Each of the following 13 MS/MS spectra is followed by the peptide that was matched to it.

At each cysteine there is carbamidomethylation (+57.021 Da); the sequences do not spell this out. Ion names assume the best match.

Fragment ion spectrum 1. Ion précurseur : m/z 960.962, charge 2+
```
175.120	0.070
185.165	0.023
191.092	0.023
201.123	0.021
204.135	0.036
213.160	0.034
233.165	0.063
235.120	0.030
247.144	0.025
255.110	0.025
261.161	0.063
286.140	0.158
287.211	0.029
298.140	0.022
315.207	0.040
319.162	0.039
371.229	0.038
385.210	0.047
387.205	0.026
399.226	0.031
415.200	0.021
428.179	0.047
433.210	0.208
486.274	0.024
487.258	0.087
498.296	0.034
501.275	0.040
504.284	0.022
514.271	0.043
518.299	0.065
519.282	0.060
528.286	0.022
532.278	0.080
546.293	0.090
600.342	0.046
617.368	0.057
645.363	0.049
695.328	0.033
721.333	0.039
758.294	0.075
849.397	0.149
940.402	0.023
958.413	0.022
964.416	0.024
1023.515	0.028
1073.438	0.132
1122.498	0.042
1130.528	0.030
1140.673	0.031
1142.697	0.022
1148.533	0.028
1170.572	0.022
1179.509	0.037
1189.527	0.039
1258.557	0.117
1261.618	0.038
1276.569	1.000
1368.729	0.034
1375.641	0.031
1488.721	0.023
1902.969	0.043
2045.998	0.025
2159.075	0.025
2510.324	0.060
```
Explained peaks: [(185.165, "int(LV-CO)"), (201.123, "int(TV)"), (204.135, "y2"), (213.160, "int(LV)"), (233.165, "a2"), (261.161, "b2"), (286.140, "int(LGD)"), (319.162, "y3"), (385.210, "int(GDLV)"), (399.226, "int(LGDL)"), (415.200, "b4-H2O"), (428.179, "int(PGGTD)"), (433.210, "b4"), (518.299, "a5"), (519.282, "y5"), (528.286, "b5-H2O"), (546.293, "b5"), (617.368, "a6"), (645.363, "b6"), (721.333, "y7"), (849.397, "y9"), (964.416, "y10"), (1122.498, "y12"), (1179.509, "y13"), (1258.557, "y14-H2O"), (1276.569, "y14"), (1375.641, "y15"), (1488.721, "y16")]
Leading candidate: FLGDLVPGGTDGASDTVDGK
Confidence: 0.99
Molecular formula: C82H129N21O32
Calculated monoisotopic mass: 1919.9113 Da
Intensity explained: 65%

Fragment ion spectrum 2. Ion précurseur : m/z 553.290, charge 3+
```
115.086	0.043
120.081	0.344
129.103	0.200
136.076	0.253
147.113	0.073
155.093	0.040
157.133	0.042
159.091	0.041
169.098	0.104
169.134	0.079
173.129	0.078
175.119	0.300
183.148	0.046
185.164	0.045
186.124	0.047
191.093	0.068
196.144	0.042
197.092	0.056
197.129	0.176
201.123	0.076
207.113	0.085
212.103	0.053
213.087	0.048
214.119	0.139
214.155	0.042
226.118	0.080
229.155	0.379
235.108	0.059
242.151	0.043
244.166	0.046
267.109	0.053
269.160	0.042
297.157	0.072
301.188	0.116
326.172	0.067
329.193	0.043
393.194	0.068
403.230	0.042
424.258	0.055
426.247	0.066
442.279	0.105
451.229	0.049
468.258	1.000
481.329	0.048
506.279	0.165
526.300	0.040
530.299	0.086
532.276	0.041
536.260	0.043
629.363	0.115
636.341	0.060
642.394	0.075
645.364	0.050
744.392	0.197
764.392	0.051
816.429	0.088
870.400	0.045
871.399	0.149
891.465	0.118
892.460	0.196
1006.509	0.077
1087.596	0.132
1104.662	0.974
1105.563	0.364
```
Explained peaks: [(175.119, "y1"), (183.148, "a2"), (329.193, "y3-CH4SO"), (393.194, "y3"), (424.258, "b4"), (442.279, "y4-CH4SO"), (506.279, "y4"), (636.341, "b6"), (642.394, "y6-CH4SO"), (764.392, "b7")]
Leading candidate: IPVNPDQTSSIIAM(+15.99)R
Confidence: 0.90
Molecular formula: C70H120N20O24S
Calculated monoisotopic mass: 1656.8505 Da
Intensity explained: 12%

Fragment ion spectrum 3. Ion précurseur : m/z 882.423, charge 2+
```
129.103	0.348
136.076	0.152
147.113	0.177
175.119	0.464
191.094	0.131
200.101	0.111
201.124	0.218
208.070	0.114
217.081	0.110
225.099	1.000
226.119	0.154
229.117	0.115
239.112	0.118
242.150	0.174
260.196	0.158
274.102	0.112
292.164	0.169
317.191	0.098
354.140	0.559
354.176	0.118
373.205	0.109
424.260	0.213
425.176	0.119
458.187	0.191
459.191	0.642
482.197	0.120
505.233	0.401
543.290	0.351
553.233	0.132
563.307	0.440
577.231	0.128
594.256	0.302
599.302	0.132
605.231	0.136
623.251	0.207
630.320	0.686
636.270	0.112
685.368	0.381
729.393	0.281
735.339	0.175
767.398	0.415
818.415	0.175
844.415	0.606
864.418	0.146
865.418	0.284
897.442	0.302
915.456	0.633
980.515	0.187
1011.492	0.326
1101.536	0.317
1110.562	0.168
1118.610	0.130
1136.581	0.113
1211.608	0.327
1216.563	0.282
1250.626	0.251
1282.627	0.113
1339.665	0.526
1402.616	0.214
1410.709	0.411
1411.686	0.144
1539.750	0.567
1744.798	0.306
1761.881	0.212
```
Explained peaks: [(136.076, "immonium Y"), (175.119, "y1"), (200.101, "int(AGA)"), (225.099, "b2"), (354.140, "b3"), (425.176, "b4"), (482.197, "b5"), (553.233, "b6"), (636.270, "b7-H2O"), (685.368, "y5"), (735.339, "b8-H2O"), (897.442, "y7"), (1011.492, "y8"), (1110.562, "y9"), (1211.608, "y10"), (1282.627, "y11"), (1339.665, "y12"), (1410.709, "y13"), (1539.750, "y14")]
Leading candidate: SHEAGATVNPDSYFLR
Confidence: 0.99
Molecular formula: C77H114N22O26
Calculated monoisotopic mass: 1762.8275 Da
Intensity explained: 36%

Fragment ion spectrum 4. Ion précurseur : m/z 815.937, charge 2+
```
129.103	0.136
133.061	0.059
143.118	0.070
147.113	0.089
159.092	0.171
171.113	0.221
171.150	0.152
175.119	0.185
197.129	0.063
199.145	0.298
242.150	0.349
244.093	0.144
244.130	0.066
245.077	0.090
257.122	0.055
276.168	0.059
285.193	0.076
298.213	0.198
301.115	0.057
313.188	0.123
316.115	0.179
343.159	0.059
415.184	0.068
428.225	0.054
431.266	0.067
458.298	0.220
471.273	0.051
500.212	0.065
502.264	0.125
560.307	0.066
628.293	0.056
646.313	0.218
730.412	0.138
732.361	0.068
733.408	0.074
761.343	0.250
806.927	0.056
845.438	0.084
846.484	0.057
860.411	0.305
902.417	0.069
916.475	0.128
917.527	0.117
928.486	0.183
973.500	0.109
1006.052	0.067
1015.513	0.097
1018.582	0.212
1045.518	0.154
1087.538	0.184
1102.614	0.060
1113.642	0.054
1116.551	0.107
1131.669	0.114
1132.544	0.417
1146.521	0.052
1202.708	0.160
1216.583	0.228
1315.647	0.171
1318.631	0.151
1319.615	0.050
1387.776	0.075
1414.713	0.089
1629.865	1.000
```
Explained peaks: [(129.103, "y1-H2O"), (147.113, "y1"), (244.093, "b2"), (301.115, "b3"), (500.212, "b5"), (733.408, "y6"), (806.927, "precursor-H2O++"), (846.484, "y7"), (917.527, "y8"), (1018.582, "y9"), (1113.642, "y10-H2O"), (1131.669, "y10"), (1202.708, "y11"), (1387.776, "y13")]
Leading candidate: DQGQALTALSEEIKK
Confidence: 0.90
Molecular formula: C69H119N19O26
Calculated monoisotopic mass: 1629.8574 Da
Intensity explained: 16%

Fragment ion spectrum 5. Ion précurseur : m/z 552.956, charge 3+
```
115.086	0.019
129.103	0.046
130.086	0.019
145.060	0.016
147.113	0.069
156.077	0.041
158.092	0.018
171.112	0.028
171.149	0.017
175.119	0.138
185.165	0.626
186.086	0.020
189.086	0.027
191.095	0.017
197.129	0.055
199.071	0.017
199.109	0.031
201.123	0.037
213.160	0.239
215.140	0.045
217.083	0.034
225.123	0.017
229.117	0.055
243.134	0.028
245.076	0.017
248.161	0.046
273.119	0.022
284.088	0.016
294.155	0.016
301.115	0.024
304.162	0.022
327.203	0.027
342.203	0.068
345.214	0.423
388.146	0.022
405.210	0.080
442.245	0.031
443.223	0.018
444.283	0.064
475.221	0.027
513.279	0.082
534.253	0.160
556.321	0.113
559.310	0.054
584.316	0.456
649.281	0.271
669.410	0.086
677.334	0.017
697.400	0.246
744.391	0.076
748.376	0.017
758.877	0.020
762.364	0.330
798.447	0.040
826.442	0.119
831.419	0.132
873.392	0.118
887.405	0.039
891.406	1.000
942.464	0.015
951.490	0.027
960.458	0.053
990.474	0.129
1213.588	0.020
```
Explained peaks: [(129.103, "y1-H2O"), (130.086, "y1-NH3"), (147.113, "y1"), (248.161, "y2"), (273.119, "int(SGQ)"), (301.115, "int(GQD)"), (327.203, "y3-H2O"), (345.214, "y3"), (388.146, "int(SGQD)"), (405.210, "b8-NH3++"), (442.245, "b4"), (444.283, "y4"), (513.279, "b5"), (556.321, "a6"), (559.310, "y5"), (584.316, "b6"), (669.410, "a7"), (697.400, "b7"), (744.391, "y7"), (798.447, "a8"), (826.442, "b8"), (831.419, "y8"), (960.458, "y9"), (1213.588, "b12")]
Leading candidate: GRVEAALESGQDVPTK
Confidence: 0.99
Molecular formula: C69H117N21O26
Calculated monoisotopic mass: 1655.8479 Da
Intensity explained: 38%

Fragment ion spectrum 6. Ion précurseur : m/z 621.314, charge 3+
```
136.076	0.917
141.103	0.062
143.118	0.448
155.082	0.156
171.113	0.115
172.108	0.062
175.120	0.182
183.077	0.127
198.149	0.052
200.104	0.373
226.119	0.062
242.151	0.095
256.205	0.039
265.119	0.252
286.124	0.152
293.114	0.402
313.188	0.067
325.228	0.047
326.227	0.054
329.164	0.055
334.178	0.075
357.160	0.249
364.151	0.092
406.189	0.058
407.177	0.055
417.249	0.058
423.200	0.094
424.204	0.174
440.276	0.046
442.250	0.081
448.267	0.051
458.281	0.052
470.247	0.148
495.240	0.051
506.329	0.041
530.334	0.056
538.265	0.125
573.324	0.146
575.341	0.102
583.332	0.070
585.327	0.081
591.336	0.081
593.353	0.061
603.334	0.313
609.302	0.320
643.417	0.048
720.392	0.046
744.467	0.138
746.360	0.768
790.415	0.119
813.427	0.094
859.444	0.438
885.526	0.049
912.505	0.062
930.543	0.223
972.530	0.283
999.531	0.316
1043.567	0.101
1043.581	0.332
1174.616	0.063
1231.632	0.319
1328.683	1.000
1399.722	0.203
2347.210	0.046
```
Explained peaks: [(136.076, "immonium Y"), (143.118, "a2"), (155.082, "int(PG)"), (171.113, "b2"), (175.120, "y1"), (226.119, "int(APG)"), (265.119, "int(YE-CO)"), (286.124, "int(PGM)"), (293.114, "int(YE)"), (334.178, "b3"), (357.160, "int(APGM)"), (364.151, "int(YEA)"), (470.247, "int(PGMAL)"), (538.265, "y4"), (583.332, "int(PGMALL)"), (609.302, "y5"), (746.360, "y6"), (859.444, "y7"), (972.530, "y8"), (1043.567, "y9"), (1174.616, "y10"), (1231.632, "y11"), (1328.683, "y12"), (1399.722, "y13")]
Leading candidate: GIYEAPGMALLHAAYER
Confidence: 0.99
Molecular formula: C84H128N22O24S
Calculated monoisotopic mass: 1860.9193 Da
Intensity explained: 63%

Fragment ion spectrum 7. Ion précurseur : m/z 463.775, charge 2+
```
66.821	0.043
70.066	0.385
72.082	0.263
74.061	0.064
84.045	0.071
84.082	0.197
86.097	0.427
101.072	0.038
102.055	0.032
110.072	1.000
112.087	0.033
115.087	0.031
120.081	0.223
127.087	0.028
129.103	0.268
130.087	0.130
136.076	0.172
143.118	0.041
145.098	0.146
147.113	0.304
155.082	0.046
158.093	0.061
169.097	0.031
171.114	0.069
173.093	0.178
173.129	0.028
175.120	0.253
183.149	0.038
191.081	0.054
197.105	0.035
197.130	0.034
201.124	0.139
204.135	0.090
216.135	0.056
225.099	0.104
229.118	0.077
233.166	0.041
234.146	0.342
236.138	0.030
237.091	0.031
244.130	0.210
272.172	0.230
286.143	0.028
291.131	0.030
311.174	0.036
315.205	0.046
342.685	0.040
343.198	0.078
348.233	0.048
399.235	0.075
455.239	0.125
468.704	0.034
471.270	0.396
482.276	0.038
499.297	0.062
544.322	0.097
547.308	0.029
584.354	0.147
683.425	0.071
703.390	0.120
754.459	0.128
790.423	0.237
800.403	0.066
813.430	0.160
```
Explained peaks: [(70.066, "immonium P"), (72.082, "immonium V"), (74.061, "a1"), (86.097, "immonium L/I"), (112.087, "immonium R-NH3"), (145.098, "a2"), (155.082, "b2-H2O"), (158.093, "y1-NH3"), (173.093, "b2"), (175.120, "y1"), (216.135, "a3"), (236.138, "y5++"), (244.130, "b3"), (315.205, "a4"), (343.198, "b4"), (471.270, "y5"), (584.354, "y6"), (683.425, "y7"), (754.459, "y8")]
Leading candidate: TAAVIPAAGR
Confidence: 0.99
Molecular formula: C40H71N13O12
Calculated monoisotopic mass: 925.5345 Da
Intensity explained: 37%

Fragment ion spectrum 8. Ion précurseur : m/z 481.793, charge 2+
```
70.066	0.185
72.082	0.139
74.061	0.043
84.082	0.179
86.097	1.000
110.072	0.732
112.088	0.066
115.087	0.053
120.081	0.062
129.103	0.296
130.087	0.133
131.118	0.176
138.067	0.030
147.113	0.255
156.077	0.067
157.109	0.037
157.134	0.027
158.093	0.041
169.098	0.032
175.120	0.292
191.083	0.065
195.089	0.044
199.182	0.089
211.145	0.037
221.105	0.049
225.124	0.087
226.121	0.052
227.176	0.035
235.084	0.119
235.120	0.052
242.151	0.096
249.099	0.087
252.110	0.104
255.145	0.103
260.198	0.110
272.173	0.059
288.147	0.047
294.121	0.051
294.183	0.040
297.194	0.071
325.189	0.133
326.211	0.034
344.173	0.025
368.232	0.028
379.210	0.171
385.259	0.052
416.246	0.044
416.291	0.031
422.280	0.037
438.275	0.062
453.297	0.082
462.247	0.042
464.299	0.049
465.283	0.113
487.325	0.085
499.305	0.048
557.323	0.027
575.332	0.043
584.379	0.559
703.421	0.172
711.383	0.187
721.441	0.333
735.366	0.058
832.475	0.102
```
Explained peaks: [(70.066, "immonium P"), (72.082, "immonium V"), (84.082, "immonium K-NH3"), (86.097, "immonium L/I"), (110.072, "immonium H"), (129.103, "y1-H2O"), (130.087, "y1-NH3"), (147.113, "y1"), (169.098, "int(PA)"), (225.124, "b2-NH3"), (226.121, "int(PAG)"), (235.120, "int(HP)"), (242.151, "b2"), (260.198, "y2"), (325.189, "int(PAGV)"), (379.210, "b3"), (416.291, "y4"), (438.275, "int(PAGVL)"), (487.325, "y5"), (584.379, "y6"), (721.441, "y7"), (832.475, "y8-NH3")]
Leading candidate: IQHPAGVLK
Confidence: 0.99
Molecular formula: C44H75N13O11
Calculated monoisotopic mass: 961.5709 Da
Intensity explained: 62%

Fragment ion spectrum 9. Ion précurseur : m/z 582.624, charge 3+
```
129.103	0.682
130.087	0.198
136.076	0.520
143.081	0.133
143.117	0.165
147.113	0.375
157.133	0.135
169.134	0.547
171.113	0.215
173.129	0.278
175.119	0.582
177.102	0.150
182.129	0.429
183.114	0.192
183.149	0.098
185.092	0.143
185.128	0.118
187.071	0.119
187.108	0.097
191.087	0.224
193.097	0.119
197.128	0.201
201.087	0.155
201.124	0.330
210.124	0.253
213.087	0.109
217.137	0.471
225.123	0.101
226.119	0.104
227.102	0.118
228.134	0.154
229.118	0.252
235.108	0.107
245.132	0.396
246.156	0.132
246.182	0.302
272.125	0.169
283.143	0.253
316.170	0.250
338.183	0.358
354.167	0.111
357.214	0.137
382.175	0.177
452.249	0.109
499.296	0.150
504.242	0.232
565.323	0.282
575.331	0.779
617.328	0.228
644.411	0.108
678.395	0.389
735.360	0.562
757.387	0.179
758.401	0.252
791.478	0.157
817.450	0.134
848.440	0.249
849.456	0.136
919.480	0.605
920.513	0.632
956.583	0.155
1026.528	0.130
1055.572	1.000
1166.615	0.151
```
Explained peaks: [(175.119, "y1"), (187.071, "b2"), (246.156, "y2"), (504.242, "y4"), (617.328, "y5"), (817.450, "y7")]
Leading candidate: ADDKSPSVESLLEEAR
Confidence: 0.90
Molecular formula: C72H120N20O30
Calculated monoisotopic mass: 1744.8479 Da
Intensity explained: 9%

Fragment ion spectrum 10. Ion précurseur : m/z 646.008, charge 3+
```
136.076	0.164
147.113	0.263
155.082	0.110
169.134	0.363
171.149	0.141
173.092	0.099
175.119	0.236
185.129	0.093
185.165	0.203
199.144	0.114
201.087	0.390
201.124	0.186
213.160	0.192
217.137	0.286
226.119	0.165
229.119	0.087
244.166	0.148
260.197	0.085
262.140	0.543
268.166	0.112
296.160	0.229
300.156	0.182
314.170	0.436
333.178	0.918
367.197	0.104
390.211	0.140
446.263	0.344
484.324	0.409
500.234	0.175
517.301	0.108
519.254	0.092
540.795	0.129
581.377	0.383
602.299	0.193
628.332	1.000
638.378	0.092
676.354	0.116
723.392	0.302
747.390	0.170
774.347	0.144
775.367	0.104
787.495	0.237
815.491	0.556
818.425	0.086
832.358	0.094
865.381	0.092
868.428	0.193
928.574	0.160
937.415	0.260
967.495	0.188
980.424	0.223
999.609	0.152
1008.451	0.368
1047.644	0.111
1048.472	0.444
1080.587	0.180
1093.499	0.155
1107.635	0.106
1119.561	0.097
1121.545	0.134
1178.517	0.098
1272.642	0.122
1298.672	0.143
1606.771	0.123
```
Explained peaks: [(136.076, "immonium Y"), (175.119, "y1"), (484.324, "b4"), (581.377, "b5"), (602.299, "y7"), (774.347, "y9"), (787.495, "a7"), (815.491, "b7"), (928.574, "b8"), (937.415, "y10"), (999.609, "b9"), (1008.451, "y11"), (1121.545, "y12")]
Leading candidate: RLTIPPHLAYGDQGAGGGR
Confidence: 0.90
Molecular formula: C84H134N28O25
Calculated monoisotopic mass: 1935.0075 Da
Intensity explained: 24%

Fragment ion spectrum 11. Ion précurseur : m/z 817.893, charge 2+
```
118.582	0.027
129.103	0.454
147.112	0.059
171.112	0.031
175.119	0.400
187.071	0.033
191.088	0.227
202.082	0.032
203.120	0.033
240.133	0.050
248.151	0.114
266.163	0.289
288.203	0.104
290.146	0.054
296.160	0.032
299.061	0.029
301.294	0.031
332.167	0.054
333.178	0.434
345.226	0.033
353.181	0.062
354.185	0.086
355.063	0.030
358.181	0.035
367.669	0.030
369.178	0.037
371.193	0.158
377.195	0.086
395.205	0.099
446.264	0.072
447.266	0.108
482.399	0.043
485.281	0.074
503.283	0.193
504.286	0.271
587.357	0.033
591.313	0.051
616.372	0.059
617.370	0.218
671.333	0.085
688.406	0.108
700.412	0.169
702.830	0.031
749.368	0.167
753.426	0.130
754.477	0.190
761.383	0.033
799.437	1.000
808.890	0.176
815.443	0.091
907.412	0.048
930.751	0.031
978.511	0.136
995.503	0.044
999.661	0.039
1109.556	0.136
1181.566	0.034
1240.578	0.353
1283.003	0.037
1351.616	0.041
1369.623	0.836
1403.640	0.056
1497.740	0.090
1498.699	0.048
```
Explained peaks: [(175.119, "y1"), (248.151, "b2-H2O"), (266.163, "b2"), (377.195, "b3-H2O"), (395.205, "b3"), (700.412, "y6"), (749.368, "y12++"), (808.890, "precursor-H2O++"), (815.443, "y7"), (978.511, "y8"), (1109.556, "y9"), (1240.578, "y10"), (1351.616, "y11-H2O"), (1369.623, "y11"), (1497.740, "y12")]
Leading candidate: HKEMMYDQVAQVR
Confidence: 0.98
Molecular formula: C69H111N21O21S2
Calculated monoisotopic mass: 1633.7705 Da
Intensity explained: 38%

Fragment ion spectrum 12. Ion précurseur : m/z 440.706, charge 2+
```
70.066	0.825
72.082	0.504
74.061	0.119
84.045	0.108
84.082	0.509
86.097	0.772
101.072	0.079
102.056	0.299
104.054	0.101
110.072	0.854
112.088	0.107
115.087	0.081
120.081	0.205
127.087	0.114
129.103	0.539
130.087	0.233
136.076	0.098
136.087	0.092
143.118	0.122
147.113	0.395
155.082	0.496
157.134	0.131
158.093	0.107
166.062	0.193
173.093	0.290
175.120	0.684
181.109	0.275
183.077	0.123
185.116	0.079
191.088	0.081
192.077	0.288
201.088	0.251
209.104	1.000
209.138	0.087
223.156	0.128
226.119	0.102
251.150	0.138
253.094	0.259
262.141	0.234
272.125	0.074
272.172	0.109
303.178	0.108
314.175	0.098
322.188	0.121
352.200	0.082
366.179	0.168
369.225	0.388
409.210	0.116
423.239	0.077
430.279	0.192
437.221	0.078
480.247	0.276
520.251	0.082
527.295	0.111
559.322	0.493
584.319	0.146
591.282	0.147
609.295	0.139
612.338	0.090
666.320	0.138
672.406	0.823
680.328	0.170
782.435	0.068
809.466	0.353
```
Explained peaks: [(84.045, "immonium E-H2O"), (84.082, "immonium K-NH3"), (102.056, "a1"), (120.081, "immonium F"), (129.103, "y1-H2O"), (130.087, "y1-NH3"), (147.113, "y1"), (173.093, "a2"), (183.077, "b2-H2O"), (201.088, "b2"), (262.141, "y2"), (272.125, "b3"), (409.210, "y3"), (480.247, "y4"), (591.282, "y5-H2O"), (609.295, "y5"), (680.328, "y6")]
Leading candidate: EAAEAFDK
Confidence: 0.99
Molecular formula: C38H57N9O15
Calculated monoisotopic mass: 879.3974 Da
Intensity explained: 26%

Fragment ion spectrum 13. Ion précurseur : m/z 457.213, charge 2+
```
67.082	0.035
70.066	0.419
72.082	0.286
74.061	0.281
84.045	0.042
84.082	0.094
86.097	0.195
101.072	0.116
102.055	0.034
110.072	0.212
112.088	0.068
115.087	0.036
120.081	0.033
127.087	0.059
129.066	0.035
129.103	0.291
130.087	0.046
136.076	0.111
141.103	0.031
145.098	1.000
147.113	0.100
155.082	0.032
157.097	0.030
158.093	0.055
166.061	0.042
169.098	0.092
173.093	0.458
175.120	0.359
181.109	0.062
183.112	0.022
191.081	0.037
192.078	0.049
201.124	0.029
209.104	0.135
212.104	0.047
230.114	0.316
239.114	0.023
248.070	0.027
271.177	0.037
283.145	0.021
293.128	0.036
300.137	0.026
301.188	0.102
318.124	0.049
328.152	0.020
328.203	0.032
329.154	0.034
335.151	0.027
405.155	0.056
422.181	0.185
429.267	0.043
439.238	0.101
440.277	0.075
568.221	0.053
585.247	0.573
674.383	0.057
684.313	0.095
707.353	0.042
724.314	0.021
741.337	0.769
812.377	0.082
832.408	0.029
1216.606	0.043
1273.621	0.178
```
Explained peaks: [(72.082, "immonium V"), (74.061, "a1"), (101.072, "int(AG-CO)"), (112.088, "immonium R-NH3"), (129.066, "int(AG)"), (129.103, "int(GV-CO)"), (136.076, "immonium Y"), (145.098, "a2"), (155.082, "b2-H2O"), (157.097, "int(GV)"), (158.093, "y1-NH3"), (173.093, "b2"), (175.120, "y1"), (212.104, "b3-H2O"), (230.114, "b3"), (248.070, "int(SC)"), (293.128, "y4++"), (318.124, "y2-NH3"), (335.151, "y2"), (405.155, "y3-NH3"), (422.181, "y3"), (568.221, "y4-NH3"), (585.247, "y4"), (684.313, "y5"), (724.314, "y6-NH3"), (741.337, "y6"), (812.377, "y7")]
Leading candidate: TAGVYSCR
Confidence: 0.99
Molecular formula: C37H60N12O13S
Calculated monoisotopic mass: 912.4124 Da
Intensity explained: 67%

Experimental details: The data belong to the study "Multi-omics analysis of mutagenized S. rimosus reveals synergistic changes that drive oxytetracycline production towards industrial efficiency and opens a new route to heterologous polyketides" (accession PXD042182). This one is from Streptomyces rimosus subsp. rimosus. Glass-bead lysis in ammonium bicarbonate, trifluoroethanol, DTT/iodoacetamide, trypsin digestion, SepPak cleanup; nanoLC C18 67 min gradient on Q Exactive Plus, data-dependent top 10 HCD; MaxQuant label-free quantification. The protease used was trypsin. Multiply charged fragments may be listed at their singly charged m/z, since the data were charge-deconvoluted.